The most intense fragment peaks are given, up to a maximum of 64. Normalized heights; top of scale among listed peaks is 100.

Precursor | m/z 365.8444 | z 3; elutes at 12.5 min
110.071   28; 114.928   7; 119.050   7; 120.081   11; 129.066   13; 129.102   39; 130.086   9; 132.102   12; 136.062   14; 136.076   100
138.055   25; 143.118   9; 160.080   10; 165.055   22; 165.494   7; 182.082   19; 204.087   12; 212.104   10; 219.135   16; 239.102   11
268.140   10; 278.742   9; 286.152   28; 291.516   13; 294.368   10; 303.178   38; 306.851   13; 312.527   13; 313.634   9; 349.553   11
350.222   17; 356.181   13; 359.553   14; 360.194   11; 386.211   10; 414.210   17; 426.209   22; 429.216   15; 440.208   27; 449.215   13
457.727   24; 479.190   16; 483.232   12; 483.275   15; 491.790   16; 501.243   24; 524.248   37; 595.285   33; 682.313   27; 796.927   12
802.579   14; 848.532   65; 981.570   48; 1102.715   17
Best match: REQSAREGY (prob. 99%)
Molecular formula: C44H70N16O17 | Monoisotopic mass: 1094.5105 Da | Cleavages seen: 6 of 8 | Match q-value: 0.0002 | Protein's organism: Homo sapiens | Residues whose order the peaks leave open: R1-E2, R6-E7
Assigned peaks: immonium Y at 136.076, y(4) at 524.248, y(5) at 595.285, b(2) at 286.152, y(6) at 682.313, b(4) at 501.243, b(8)(2+) at 457.727, y(1) at 182.082, b(3) at 414.210, b(7)(2+) at 429.216, b(6)-NH3(2+) at 356.181, b(8)-NH3(2+) at 449.215, b(4)-H2O at 483.232, y(2) at 239.102, b(2)-H2O at 268.140

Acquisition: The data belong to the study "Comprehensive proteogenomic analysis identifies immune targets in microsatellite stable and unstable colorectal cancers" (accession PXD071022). Species sampled: Homo sapiens. The sample: material: primary tumor tissue (colon); clinical group: colorectal signet ring cell carcinoma; extract: HLA class I peptides (W6/32 immunoprecipitation). Protease treatment was omitted before the peptides were measured. Acquisition was done on Orbitrap Ascend.